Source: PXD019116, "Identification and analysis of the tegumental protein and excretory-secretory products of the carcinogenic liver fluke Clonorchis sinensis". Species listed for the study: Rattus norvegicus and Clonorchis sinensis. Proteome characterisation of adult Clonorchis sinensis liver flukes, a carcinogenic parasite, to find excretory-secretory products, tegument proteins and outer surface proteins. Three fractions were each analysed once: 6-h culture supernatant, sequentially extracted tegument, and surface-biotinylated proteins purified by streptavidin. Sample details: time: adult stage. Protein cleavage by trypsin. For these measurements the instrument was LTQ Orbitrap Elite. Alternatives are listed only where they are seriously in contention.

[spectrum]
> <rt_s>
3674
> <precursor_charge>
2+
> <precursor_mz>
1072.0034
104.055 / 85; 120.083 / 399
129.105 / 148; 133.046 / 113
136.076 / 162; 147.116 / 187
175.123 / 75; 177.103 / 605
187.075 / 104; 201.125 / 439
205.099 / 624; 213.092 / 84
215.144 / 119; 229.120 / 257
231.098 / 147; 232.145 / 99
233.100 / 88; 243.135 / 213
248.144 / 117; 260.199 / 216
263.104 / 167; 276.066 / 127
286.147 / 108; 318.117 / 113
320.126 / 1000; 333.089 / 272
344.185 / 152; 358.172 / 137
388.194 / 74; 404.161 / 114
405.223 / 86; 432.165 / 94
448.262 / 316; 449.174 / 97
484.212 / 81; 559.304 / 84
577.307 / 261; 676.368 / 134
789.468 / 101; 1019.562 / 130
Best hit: GFDLEMC[Carbamidomethyl]DGVTELVEGMLK
Estimated confidence: very likely, 90%
Could also be: none
PTMs: carbamidomethylation on C7
Formula: C91H147N21O32S3
Calculated mass: 2141.9683 Da
Intensity explained: 77%
Cleavages seen: 9 of 18
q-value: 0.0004
Ion assignments:
320.126: b3
205.099: b2
177.103: a2
201.125: int VT
120.083: Imm-F
448.262: y4
333.089: int C[Carbamidomethyl]DG
577.307: y5
229.120: int DL
260.199: y2
243.135: int LE
147.116: y1
263.104: int FD
344.185: int TEL
129.105: y1-H2O
231.098: int TE
676.368: y6
1019.562: y9
276.066: int C[Carbamidomethyl]D
133.046: Imm-C(cam)
789.468: y7
104.055: Imm-M